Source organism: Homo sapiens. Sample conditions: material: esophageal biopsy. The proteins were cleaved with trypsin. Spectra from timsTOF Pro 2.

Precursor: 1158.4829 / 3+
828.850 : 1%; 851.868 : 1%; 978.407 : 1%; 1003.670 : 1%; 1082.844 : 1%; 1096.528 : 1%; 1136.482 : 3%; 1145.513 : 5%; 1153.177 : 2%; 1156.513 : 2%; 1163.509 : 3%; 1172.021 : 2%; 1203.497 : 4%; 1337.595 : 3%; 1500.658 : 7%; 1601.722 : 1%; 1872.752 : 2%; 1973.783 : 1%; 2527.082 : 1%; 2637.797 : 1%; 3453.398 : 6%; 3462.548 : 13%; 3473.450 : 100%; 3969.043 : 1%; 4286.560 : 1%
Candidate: TEDSIRDYEDGM(ox)EVDTTPTVAGQFEDADVDH
Confidence in the match: possible, 60%
Precursor neutral mass: 3472.427 Da
Peak assignments: 828.850 b14++ | 851.868 y16++ | 978.407 b17-H2O++ | 1203.497 y11+ | 1337.595 b24++ | 1500.658 y14+ | 1601.722 y15+ | 1872.752 b16+ | 1973.783 b17+ | 2527.082 b23+ | 3473.450 precursor+